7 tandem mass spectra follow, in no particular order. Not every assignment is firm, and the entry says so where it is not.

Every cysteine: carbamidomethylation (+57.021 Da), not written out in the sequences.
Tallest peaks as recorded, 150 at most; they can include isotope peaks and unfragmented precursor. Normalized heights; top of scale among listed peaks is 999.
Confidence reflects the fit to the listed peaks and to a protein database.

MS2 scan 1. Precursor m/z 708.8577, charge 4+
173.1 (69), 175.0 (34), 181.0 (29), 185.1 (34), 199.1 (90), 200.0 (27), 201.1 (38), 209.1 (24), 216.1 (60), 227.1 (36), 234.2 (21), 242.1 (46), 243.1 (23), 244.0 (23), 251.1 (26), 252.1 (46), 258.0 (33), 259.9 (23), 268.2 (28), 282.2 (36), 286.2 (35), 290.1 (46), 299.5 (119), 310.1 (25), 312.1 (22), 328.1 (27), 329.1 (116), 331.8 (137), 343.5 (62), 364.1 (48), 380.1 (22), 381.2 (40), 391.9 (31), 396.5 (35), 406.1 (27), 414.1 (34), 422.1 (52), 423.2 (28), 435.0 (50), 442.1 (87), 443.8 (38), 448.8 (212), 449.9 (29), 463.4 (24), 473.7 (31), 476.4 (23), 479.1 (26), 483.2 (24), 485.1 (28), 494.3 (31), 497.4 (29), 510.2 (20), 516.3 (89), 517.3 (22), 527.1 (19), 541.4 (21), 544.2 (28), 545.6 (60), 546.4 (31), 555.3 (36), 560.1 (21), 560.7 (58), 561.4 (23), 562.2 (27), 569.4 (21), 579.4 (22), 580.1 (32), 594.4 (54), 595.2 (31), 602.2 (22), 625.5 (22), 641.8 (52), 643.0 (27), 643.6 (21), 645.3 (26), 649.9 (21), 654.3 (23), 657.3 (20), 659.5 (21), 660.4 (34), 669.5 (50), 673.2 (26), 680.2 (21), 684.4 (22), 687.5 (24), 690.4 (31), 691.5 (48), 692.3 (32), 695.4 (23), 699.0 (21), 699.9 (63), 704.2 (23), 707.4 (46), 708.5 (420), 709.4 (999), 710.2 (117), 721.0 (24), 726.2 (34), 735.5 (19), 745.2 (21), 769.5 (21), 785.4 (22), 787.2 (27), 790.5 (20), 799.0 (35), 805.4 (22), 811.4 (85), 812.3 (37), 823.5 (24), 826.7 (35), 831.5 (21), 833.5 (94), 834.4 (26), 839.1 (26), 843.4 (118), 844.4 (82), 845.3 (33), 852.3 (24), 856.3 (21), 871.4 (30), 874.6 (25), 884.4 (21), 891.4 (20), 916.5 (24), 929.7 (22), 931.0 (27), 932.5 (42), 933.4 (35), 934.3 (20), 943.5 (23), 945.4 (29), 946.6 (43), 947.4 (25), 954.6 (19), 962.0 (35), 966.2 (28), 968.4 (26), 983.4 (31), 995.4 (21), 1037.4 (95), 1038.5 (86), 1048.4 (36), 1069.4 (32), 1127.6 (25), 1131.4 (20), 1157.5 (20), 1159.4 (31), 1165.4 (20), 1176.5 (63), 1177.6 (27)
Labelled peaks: {"185.1": "y1 +R(+10.01)", "282.2": "y2 +P", "516.3": "y4 +PH", "645.3": "y5 +E", "843.4": "y7 +PT", "1069.4": "y9 +PE", "448.8": "b8^2+", "691.5": "b13^2+", "799.0": "b15^2+ +SQ", "931.0": "b17^2+ +S(+79.97)P", "833.5": "b16-H3PO4^2+", "517.3": "y4 isotope", "844.4": "y7 isotope"}
Possible identities:
#1 R(+10.01)R(+10.01)PGAQPLPPPPPSQS(+79.97)PEPTEPHPR(+10.01) [95%]
Explained intensity: 12% | Order not shown by the fragments: R1-L8, S14-Q15, P19-T20, P22-H23

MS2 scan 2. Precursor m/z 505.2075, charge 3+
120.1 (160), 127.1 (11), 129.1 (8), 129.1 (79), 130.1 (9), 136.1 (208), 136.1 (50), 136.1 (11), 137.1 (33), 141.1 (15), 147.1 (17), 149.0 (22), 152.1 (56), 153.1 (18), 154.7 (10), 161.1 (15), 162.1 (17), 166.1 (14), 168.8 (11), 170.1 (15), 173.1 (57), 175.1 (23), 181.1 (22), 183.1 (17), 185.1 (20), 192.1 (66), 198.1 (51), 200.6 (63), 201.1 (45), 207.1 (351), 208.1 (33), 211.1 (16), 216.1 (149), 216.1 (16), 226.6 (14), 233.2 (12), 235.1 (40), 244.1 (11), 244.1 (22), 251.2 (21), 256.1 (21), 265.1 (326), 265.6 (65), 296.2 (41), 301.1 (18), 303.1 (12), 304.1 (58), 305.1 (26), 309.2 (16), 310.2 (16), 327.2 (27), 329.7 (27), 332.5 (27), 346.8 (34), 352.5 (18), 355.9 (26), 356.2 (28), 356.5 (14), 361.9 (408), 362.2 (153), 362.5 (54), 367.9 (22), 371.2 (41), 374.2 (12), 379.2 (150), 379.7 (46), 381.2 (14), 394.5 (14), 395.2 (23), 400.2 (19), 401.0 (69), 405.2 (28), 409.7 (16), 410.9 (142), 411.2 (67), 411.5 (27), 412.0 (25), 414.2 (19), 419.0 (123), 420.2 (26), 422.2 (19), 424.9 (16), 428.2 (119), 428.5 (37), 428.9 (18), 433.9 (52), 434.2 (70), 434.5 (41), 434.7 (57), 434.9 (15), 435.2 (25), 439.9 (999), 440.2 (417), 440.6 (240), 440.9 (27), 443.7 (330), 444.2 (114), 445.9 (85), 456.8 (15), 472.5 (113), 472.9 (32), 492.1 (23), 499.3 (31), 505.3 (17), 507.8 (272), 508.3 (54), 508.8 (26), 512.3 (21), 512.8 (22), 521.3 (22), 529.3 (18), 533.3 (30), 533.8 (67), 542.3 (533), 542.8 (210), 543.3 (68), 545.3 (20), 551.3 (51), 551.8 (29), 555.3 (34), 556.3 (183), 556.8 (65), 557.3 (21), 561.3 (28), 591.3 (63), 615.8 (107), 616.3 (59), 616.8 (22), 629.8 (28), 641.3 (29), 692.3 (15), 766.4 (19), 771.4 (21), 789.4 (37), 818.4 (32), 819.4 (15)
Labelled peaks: {"175.1": "y1 +R", "428.2": "y6^2+", "235.1": "b2 +SF", "444.2": "b7^2+", "244.1": "y2-H3PO4", "265.1": "y4-H3PO4^2+", "507.8": "y8-H3PO4^2+", "304.1": "b3-H3PO4", "561.3": "b5-H3PO4", "789.4": "b7-H3PO4", "395.2": "b7-H3PO4^2+", "207.1": "a2", "472.5": "prec-H3PO4^3+", "120.1": "immonium F"}
Possible identities:
#1 SFS(+79.97)KEVEERS(+79.97)R [80%]
#2 S(+79.97)FSKEVEERS(+79.97)R [20%]
Localization is not certain.

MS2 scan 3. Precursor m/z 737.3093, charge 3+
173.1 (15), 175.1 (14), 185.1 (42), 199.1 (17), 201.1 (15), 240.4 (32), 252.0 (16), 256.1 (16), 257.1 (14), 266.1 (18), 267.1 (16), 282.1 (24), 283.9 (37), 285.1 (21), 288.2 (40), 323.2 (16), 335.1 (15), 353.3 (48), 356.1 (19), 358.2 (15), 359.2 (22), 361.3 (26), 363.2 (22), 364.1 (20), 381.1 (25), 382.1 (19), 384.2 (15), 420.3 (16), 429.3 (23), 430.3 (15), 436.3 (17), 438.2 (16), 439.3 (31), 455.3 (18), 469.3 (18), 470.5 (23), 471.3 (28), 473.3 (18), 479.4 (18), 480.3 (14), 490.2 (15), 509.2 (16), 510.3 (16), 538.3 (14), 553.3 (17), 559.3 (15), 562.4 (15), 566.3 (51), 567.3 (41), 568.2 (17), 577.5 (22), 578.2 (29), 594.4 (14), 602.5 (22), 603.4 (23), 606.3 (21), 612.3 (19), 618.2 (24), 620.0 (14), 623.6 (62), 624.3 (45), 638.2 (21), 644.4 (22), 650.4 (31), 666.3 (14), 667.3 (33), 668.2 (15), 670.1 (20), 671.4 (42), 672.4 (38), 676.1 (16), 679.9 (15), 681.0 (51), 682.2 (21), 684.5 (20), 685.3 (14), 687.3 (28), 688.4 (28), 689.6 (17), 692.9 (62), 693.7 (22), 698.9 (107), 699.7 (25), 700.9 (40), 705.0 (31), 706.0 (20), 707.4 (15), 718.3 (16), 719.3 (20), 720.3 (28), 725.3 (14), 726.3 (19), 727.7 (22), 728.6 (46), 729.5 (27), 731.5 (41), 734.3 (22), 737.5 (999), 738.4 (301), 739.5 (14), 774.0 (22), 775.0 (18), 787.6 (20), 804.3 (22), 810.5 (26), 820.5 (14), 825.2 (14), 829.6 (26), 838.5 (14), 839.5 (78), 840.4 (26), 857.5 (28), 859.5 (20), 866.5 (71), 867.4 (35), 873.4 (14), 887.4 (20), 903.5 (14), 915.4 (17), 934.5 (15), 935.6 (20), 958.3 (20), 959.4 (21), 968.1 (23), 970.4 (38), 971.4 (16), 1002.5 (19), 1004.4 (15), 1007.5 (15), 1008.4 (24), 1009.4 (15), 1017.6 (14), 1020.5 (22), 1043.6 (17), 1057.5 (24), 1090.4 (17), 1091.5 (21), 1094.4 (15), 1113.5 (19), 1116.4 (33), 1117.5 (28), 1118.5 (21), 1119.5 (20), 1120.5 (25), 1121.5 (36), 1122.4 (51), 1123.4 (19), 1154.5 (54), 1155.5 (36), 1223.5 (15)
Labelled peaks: {"185.1": "y1 +R(+10.01)", "282.1": "y2 +P", "429.3": "y3 +F", "566.3": "y4 +H", "667.3": "y5 +T", "839.5": "y7 +TA", "970.4": "y8 +M", "1057.5": "y9 +S", "1154.5": "y10 +P", "787.6": "y13^2+ +DHS(+79.97)", "915.4": "y16^2+ +GQA", "381.1": "b3 +ENH", "438.2": "b4 +G", "681.0": "y12-H3PO4^2+", "866.5": "y16-H3PO4^2+", "363.2": "b3-H2O", "734.3": "b7-H2O", "958.3": "b9-H3PO4", "705.0": "prec-H3PO4^3+", "731.5": "prec-H2O^3+", "668.2": "y5 isotope", "840.4": "y7 isotope", "971.4": "y8 isotope", "1155.5": "y10 isotope"}
Possible identities:
#1 ENHGQADHS(+79.97)PSMTATHFPR(+10.01) [99%]
Explained intensity: 16% | Order not shown by the fragments: E1-H3, Q5-A6, D7-S9, T13-A14

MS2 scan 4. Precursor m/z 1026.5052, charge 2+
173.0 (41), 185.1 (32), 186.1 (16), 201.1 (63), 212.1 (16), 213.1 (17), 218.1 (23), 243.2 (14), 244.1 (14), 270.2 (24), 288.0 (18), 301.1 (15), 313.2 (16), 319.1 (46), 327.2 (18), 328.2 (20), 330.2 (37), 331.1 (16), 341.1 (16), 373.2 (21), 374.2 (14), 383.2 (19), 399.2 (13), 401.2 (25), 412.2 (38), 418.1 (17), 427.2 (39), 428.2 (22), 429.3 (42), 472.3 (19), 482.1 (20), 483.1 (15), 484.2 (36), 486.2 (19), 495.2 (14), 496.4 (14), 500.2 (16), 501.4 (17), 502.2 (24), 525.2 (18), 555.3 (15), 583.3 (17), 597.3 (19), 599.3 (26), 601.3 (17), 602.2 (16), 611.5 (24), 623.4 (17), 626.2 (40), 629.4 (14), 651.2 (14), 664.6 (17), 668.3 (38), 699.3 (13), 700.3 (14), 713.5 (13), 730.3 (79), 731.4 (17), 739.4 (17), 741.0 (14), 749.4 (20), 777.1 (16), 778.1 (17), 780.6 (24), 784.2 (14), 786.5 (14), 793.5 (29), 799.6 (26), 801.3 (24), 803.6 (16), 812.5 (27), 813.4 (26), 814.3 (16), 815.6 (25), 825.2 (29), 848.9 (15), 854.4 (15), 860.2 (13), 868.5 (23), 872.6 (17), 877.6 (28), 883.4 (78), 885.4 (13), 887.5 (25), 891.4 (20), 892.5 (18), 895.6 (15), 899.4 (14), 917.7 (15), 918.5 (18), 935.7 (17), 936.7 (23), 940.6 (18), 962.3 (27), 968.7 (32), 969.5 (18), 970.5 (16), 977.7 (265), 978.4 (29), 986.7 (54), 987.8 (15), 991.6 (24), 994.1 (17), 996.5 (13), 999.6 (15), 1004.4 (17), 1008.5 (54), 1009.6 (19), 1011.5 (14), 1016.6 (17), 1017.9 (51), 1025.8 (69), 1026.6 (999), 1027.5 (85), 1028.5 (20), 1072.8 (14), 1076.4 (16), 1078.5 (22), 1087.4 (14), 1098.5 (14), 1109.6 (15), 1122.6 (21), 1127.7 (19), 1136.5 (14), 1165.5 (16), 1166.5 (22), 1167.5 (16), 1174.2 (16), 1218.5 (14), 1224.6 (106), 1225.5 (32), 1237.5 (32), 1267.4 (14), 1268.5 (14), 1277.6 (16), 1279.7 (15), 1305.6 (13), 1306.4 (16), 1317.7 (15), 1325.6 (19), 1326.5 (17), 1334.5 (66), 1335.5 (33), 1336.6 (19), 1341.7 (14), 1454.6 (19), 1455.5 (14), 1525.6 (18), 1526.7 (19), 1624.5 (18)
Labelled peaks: {"218.1": "y2 +AK", "319.1": "y3 +T", "418.1": "y4 +V", "730.3": "y7 +PQS", "1166.5": "y10 +VRT(+79.97)", "1237.5": "y11 +A", "812.5": "y15^2+", "201.1": "b2 +TV", "330.2": "b3 +E", "429.3": "b4 +V", "500.2": "b5 +A", "629.4": "b6 +E", "301.1": "y3-H2O", "1454.6": "y14-H3PO4", "877.6": "y17-H3PO4^2+", "412.2": "b4-NH3", "482.1": "b5-H2O", "668.3": "b7-H2O", "1224.6": "b12-H3PO4", "1305.6": "b12-NH3", "173.0": "a2", "472.3": "a5", "601.3": "a6", "977.7": "prec-H3PO4^2+", "731.4": "y7 isotope", "1167.5": "y10 isotope", "1225.5": "b12-H3PO4 isotope", "1455.5": "y14-H3PO4 isotope"}
Possible identities:
#1 TVEVAEGEAVRT(+79.97)PQSVTAK [85%]
#2 TVEVAEGEAVRTPQS(+79.97)VTAK [10%]
Localization is not certain.
Explained intensity: 24% | Order not shown by the fragments: T1-V2, G7-E8, V10-T12, P13-S15, A18-K19

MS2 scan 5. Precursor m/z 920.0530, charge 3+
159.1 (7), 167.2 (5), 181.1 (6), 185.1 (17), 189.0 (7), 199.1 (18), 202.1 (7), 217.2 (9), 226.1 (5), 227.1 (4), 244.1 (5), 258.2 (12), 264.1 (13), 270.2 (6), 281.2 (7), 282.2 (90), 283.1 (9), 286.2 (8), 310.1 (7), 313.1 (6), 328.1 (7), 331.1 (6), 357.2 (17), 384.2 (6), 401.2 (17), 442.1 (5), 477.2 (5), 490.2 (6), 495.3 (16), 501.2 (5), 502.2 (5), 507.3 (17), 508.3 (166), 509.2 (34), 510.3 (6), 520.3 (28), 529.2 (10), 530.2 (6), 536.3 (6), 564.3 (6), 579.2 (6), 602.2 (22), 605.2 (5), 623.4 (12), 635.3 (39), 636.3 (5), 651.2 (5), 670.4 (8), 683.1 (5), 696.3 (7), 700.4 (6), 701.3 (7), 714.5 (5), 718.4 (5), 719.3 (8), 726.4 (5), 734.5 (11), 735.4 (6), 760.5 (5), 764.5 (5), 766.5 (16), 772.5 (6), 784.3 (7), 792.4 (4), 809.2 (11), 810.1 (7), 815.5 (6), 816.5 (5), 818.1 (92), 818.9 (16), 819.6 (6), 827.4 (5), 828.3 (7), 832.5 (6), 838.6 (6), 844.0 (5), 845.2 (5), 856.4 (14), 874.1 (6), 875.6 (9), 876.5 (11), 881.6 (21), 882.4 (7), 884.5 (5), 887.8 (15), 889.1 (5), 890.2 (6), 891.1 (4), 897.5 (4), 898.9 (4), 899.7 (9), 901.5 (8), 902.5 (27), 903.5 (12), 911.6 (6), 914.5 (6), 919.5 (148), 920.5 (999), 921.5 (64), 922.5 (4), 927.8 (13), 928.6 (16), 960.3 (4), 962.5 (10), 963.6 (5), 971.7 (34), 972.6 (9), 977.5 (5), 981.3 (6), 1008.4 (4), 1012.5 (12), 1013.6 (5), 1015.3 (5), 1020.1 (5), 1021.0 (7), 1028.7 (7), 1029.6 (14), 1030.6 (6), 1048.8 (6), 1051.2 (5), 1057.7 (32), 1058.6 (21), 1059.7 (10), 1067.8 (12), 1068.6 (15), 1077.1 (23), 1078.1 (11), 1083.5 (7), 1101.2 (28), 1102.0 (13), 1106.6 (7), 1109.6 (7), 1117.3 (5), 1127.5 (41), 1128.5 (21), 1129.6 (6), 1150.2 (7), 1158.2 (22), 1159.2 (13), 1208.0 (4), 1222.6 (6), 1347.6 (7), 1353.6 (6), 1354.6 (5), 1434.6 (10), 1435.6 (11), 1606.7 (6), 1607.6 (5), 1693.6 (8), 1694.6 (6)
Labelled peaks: {"185.1": "y1 +R(+10.01)", "282.2": "y2 +P", "508.3": "y4 +PE", "623.4": "y5 +D", "602.2": "y10^2+", "217.2": "b2 +ES", "719.3": "b7", "1068.6": "b19^2+", "971.7": "y17-H3PO4^2+", "1057.7": "y19-H3PO4^2+", "1101.2": "y20-H3PO4^2+", "1158.2": "y21-H3PO4^2+", "199.1": "b2-H2O", "1077.1": "b20-H3PO4^2+", "818.1": "y14-H3PO4^2+ or y13^2+", "887.8": "prec-H3PO4^3+", "509.2": "y4 isotope"}
Possible identities:
#1 ESENSGDSGYPS(+79.97)EK(+8.01)R(+10.01)GELDDPEPR(+10.01) [95%]
Explained intensity: 21% | Order not shown by the fragments: E1-S2, E3-D7, S8-K14, R15-D19, P21-E22

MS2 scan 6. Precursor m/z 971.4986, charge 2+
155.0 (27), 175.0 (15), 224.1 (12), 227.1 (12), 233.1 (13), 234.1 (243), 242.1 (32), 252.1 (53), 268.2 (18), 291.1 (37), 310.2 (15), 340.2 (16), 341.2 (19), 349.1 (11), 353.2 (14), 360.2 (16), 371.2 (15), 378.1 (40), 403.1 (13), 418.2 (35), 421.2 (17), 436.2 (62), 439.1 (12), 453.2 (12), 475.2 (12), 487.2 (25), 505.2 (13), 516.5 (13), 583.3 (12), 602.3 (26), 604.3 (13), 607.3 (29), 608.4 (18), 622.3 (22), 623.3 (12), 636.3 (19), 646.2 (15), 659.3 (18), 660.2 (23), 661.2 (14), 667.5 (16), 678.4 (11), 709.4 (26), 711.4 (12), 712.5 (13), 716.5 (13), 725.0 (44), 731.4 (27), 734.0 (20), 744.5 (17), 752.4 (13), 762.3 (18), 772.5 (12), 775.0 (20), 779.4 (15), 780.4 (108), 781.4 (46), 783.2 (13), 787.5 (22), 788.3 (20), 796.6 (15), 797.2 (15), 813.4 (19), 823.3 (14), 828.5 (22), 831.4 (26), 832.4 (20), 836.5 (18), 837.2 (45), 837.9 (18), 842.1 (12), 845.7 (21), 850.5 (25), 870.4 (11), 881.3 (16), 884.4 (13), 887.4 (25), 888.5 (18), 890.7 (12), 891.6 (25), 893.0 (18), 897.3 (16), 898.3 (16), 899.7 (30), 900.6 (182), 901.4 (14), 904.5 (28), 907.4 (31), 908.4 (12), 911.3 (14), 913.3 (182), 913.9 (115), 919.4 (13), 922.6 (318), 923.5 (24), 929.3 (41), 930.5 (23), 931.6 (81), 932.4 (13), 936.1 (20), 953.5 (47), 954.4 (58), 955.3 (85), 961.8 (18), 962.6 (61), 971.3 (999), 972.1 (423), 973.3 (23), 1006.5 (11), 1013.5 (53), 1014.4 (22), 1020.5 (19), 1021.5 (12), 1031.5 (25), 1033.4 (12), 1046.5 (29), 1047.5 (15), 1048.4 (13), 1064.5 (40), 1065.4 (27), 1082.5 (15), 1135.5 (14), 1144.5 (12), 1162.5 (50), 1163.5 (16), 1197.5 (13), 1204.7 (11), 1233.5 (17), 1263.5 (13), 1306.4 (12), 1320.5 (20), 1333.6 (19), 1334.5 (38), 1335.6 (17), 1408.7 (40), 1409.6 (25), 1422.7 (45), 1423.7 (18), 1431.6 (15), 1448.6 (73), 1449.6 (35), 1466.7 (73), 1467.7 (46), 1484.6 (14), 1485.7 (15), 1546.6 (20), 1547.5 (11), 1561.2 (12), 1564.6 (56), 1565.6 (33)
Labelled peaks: {"155.0": "y1 +K(+8.01)", "252.1": "y2 +P", "436.2": "y4 +PS", "929.3": "y8", "1065.4": "y9 +K(+8.01)", "1162.5": "y10 +P", "1233.5": "y11 +A", "1320.5": "y12 +S", "1467.7": "y13 +F", "1564.6": "y14 +P", "899.7": "y16^2+ +PK(+8.01)", "242.1": "b3 +SGP", "378.1": "b4 +K(+8.01)", "475.2": "b5 +P", "622.3": "b6 +F", "709.4": "b7 +S", "780.4": "b8 +A", "1013.5": "b10 +PK(+8.01)", "234.1": "y2-H2O", "418.2": "y4-H2O", "505.2": "y5-H3PO4", "831.4": "y8-H3PO4", "911.3": "y8-H2O", "1064.5": "y10-H3PO4", "1144.5": "y10-H2O", "1135.5": "y11-H3PO4", "1466.7": "y14-H3PO4", "1546.6": "y14-H2O", "224.1": "b3-H2O", "360.2": "b4-H2O", "604.3": "b6-H2O", "762.3": "b8-H2O", "1408.7": "b14-H3PO4", "752.4": "a8", "1082.5": "a11", "922.6": "prec-H3PO4^2+", "962.6": "prec-H2O^2+", "781.4": "b8 isotope", "930.5": "y8 isotope", "1014.4": "b10 isotope", "1163.5": "y10 isotope", "1409.6": "b14-H3PO4 isotope", "1547.5": "y14-H2O isotope", "1565.6": "y14 isotope"}
Possible identities:
#1 SGPK(+8.01)PFSAPK(+8.01)PQTS(+79.97)PSPK(+8.01) [95%]
Explained intensity: 32% | Order not shown by the fragments: S1-G2, P11-S14, P15-S16

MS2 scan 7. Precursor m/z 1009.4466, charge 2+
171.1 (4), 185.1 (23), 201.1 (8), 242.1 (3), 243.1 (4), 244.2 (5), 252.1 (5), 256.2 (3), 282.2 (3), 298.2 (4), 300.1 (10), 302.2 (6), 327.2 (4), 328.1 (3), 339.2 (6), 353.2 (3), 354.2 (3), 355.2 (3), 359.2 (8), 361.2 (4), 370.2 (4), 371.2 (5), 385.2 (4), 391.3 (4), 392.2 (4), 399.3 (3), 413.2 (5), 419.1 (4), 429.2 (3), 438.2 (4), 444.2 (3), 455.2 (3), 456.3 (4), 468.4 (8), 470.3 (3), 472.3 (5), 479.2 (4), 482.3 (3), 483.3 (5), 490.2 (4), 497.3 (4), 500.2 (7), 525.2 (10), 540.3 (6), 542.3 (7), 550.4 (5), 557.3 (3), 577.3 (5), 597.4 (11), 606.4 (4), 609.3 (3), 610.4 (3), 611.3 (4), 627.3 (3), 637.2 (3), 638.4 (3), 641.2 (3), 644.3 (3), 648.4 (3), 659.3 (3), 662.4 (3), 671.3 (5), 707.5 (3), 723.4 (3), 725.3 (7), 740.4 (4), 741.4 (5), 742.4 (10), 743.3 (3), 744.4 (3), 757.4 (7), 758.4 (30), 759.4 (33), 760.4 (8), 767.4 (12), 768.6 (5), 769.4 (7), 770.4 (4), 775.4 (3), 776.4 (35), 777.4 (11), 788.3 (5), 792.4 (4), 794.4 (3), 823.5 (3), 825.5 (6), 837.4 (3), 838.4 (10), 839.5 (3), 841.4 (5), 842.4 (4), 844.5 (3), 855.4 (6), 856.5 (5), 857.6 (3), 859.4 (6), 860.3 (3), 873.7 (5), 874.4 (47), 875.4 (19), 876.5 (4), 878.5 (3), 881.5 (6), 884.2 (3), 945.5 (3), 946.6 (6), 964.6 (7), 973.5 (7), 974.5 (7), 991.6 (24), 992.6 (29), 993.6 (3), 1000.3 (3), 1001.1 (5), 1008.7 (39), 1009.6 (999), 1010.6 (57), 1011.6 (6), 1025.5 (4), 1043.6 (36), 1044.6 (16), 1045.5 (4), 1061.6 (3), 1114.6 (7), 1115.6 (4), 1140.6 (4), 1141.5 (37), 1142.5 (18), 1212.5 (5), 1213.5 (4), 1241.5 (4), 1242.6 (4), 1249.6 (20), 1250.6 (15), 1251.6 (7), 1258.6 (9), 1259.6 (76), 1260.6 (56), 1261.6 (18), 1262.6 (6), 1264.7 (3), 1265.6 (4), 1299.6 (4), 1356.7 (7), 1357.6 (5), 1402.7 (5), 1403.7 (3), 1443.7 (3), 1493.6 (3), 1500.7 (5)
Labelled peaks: {"252.1": "y2 +PK(+8.01)", "419.1": "y3 +S(+79.97)", "577.3": "y5 +SA", "648.4": "y6 +A", "874.4": "y8 +PE", "973.5": "y9 +V", "1141.5": "y11 +PA", "1212.5": "y12 +A", "1299.6": "y13 +S", "1356.7": "y14 +G", "1443.7": "y15 +S", "201.1": "b2 +AE", "302.2": "b3 +T", "662.4": "b7", "974.5": "b11", "1241.5": "b14 +AVP", "392.2": "y4-H3PO4", "479.2": "y5-H3PO4", "550.4": "y6-H3PO4", "776.4": "y8-H3PO4", "946.6": "y10-H3PO4", "1043.6": "y11-H3PO4", "1114.6": "y12-H3PO4", "1258.6": "y14-H3PO4", "1402.7": "y16-H3PO4", "371.2": "b4-H2O", "500.2": "b5-H2O", "557.3": "b6-H2O", "644.3": "b7-H2O", "788.3": "b9-H2O", "361.2": "a4", "1044.6": "y11-H3PO4 isotope", "1115.6": "y12-H3PO4 isotope", "1142.5": "y11 isotope", "1213.5": "y12 isotope", "1357.6": "y14 isotope", "1403.7": "y16-H3PO4 isotope"}
Possible identities:
#1 AETSEGSGSAPAVPEASAS(+79.97)PK(+8.01) [95%]
Explained intensity: 15% | Order not shown by the fragments: A1-E2, S4-G6, S17-A18, P20-K21

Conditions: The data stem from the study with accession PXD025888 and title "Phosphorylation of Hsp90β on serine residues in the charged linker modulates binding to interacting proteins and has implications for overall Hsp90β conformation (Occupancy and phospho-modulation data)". The specimen is from Homo sapiens. The measurements were made on Orbitrap Fusion. MS2 resolution: low (0.5 m/z tolerance).